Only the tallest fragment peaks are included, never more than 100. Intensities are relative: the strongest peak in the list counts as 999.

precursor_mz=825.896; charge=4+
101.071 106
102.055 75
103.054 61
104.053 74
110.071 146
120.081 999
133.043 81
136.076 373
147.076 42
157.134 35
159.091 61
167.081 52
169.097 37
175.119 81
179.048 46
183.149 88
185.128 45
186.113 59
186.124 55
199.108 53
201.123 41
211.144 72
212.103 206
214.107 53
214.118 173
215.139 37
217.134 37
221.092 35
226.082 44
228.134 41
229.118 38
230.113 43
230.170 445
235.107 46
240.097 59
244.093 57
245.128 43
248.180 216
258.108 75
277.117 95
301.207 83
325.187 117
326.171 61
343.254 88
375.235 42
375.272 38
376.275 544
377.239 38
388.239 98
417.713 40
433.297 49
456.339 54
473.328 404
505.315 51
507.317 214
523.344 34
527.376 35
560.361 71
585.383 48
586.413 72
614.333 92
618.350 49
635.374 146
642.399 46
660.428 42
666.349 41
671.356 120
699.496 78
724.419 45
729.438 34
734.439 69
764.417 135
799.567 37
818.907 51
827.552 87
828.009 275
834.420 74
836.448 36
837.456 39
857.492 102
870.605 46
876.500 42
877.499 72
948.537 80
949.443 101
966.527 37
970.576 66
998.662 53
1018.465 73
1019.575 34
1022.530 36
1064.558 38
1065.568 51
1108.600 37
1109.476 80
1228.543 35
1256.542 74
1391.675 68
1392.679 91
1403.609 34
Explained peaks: 101.071 Q immonium; 102.055 E immonium; 104.053 M immonium; 120.081 F immonium; 133.043 C(cam) immonium; 136.076 Y immonium; 214.118 int VGG; 230.170 intact tag; 301.207 b1+; 376.275 y1+; 388.239 b2+; 507.317 y2+; 614.333 b4+; 618.350 y3-NH3+; 635.374 y3+; 671.356 b5+; 764.417 y4+; 834.420 b6+; 877.499 y5+; 948.537 y6+; 949.443 b7+; 1019.575 y7+; 1109.476 b8+; 1228.543 a9+; 1256.542 b9+; 1403.609 b10+
Proposed peptide: (+229.16)-ASPEGYDC(+57.02)FFENVGGSFSTAALEQMK(+229.16)
Estimated probability: 0.99
Elemental formula: C140[13C]8H220N32[15N]2O47S2 | Monoisotopic mass: 3299.5521 Da | Explained intensity: 47% | Taxon: Oreochromis niloticus | Residues the ladder does not order: P3-E4, E11-T19

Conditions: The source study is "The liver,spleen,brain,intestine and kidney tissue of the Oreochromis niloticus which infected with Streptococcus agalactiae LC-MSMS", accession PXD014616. Organism(s): Oreochromis niloticus niloticus. Sample conditions: fraction: 10. The proteins had been digested by trypsin. Fragmentation was carried out by HCD, with Q Exactive as the instrument.